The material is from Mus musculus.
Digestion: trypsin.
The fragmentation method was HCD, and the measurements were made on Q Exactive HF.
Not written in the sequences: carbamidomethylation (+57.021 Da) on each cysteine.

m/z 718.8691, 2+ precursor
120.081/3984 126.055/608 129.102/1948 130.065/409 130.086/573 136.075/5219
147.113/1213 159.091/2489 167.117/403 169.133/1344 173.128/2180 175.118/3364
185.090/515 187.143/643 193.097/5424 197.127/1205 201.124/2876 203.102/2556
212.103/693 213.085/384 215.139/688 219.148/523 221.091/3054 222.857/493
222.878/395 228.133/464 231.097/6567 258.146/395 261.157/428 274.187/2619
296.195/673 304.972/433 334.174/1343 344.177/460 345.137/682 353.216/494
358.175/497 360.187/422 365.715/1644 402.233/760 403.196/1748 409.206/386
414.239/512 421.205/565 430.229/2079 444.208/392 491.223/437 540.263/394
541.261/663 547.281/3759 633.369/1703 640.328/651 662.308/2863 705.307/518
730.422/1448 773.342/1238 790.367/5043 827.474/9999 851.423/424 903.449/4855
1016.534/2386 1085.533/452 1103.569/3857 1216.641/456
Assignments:
175.118 y1 +R
274.187 y2 +V
547.281 y5 +SGE
662.308 y6 +D
790.367 y7 +Q
903.449 y8 +L
1016.534 y9 +L
1103.569 y10 +S
1216.641 y11 +L
221.091 b2 +GY
334.174 b3 +L
421.205 b4 +S
773.342 y7-NH3
403.196 b4-H2O
193.097 a2
173.128 LS-CO internal
201.124 LS internal
444.208 LQDS internal
136.075 imm Y
Matches:
1. GYLSLLQDSGEVR, probability 99%
Molecular formula: C62H101N17O22
Monoisotopic mass: 1435.7307 Da
Cleavages seen: 9 of 12
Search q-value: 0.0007
Observed mass: 1435.724 Da
Specificity: one end was not made by the enzyme
Residues the ladder does not order: G1-Y2, S9-E11